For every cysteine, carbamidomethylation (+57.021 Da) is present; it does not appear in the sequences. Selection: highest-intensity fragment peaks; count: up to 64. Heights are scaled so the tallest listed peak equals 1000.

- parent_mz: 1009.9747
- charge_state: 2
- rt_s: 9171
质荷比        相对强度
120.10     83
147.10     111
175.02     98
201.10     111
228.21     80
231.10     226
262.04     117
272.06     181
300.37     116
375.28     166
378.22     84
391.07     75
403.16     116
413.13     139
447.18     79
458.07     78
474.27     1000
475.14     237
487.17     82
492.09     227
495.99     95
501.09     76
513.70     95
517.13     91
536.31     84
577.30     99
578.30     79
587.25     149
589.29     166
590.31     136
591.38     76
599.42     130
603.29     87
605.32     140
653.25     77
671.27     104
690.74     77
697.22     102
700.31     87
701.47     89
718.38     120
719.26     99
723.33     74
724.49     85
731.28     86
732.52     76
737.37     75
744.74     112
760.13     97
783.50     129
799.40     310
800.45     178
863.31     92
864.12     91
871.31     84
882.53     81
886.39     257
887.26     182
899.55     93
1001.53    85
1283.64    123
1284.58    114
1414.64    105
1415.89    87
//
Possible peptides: {"TEFNLMYAYSPLN[Deamidated]AMPR": "98%"}
Mods: deamidation on N13
Elemental formula: C91H135N21O27S2
Monoisotopic mass: 2017.9278 Da
Cleavages seen: 12 of 16
Source protein: Histone-lysine N-methyltransferase SETD5 (Setd5, Q5XJV7)
Protein positions: 979-995
Stretches of unproven order: T1-E2, Y7-Y9, P11-L12
Matched peaks: y1 = 175.02, y2 = 272.06, y3 = 403.16, y4 = 474.27, y5 = 589.29, y7 = 799.40, y8 = 886.39, y11 = 1283.64, y12 = 1414.64, b2 = 231.10, b3 = 378.22, b4 = 492.09, b5 = 605.32, b5-H2O = 587.25, b6-H2O = 718.38, a5 = 577.30, a7 = 871.31, immonium F = 120.10, y7 M+1 = 800.45, y8 M+1 = 887.26, y11 M+1 = 1284.58

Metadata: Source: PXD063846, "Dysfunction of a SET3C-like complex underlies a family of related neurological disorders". Sample organism: Mus musculus. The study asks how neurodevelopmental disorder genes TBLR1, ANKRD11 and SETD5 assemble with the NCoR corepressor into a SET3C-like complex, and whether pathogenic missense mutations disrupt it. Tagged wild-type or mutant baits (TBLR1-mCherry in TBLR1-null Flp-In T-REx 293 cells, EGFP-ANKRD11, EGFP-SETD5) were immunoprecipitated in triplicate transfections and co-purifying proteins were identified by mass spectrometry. The proteins were cleaved with trypsin. Fragmentation: HCD. Fragment masses are of low resolution, good to about 0.5 m/z.